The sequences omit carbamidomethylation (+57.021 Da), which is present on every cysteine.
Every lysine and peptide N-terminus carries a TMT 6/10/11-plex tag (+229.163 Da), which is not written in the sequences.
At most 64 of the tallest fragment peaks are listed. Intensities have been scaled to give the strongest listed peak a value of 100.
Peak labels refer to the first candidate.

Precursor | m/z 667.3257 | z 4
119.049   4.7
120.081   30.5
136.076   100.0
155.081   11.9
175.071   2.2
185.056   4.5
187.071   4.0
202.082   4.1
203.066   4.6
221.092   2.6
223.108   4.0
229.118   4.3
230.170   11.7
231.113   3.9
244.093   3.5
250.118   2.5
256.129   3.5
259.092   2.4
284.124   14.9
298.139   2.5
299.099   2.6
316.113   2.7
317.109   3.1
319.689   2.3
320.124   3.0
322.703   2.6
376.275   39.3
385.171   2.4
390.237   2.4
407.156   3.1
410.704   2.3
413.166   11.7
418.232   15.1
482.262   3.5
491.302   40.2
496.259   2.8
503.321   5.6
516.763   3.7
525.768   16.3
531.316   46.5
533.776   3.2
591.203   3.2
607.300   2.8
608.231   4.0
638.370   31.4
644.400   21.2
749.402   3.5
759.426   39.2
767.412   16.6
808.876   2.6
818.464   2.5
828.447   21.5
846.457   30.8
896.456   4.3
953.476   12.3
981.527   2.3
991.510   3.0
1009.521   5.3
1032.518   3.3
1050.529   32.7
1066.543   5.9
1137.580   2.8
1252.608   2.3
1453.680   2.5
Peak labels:
* 376.275 = y1 +K
* 491.302 = y2 +D
* 638.370 = y3 +F
* 319.689 = y3(2+)
* 767.412 = y4 +E
* 896.456 = y5 +E
* 953.476 = y6 +G
* 1050.529 = y7 +P
* 525.768 = y7(2+)
* 607.300 = y8(2+) +Y
* 418.232 = b2 +GM
* 531.316 = b3 +I
* 644.400 = b4 +I
* 759.426 = b5 +D
* 846.457 = b6 +S
* 1009.521 = b7 +Y
* 1066.543 = b8 +G
* 1137.580 = b9 +A
* 1252.608 = b10 +D
* 1453.680 = b12 +SN
* 749.402 = y4-18
* 1032.518 = y7-18
* 516.763 = y7-18(2+)
* 828.447 = b6-18
* 991.510 = b7-18
* 390.237 = a2
* 503.321 = a3
* 818.464 = a6
* 981.527 = a7
* 155.081 = internal PG
* 175.071 = internal DS-28
* 185.056 = internal DS-18
* 187.071 = internal AD
* 202.082 = internal SN
* 203.066 = internal DS
* 221.092 = internal YG
* 229.118 = internal ID
* 244.093 = internal GAD
* 259.092 = internal EE
* 284.124 = internal PGE
* 299.099 = internal DSN-18
* 316.113 = internal GEE
* 317.109 = internal DSN
* 407.156 = internal YGAD
* 413.166 = internal PGEE
* 120.081 = imm. F
* 136.076 = imm. Y
* 230.170 = cleaved tag
Top hit: GMIIDSYGADSNYPGEEFDK
Confidence: 99%
Modified residues: only the fixed ones
Elemental formula: C112[13C]8H178N24[15N]2O40S
Cleavages seen: 17 of 19
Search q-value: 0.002

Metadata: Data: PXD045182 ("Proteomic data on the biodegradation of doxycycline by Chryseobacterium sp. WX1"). The material is from Chryseobacterium sp. P567. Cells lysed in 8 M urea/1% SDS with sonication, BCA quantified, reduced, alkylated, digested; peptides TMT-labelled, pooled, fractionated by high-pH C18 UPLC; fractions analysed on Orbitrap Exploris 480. The sample: strain: WX1; material: cells; time: 24 h; medium: doxycycline degradation medium. Enzyme used for proteolysis: trypsin. The instrument was Orbitrap Exploris 480, and the fragmentation method was HCD.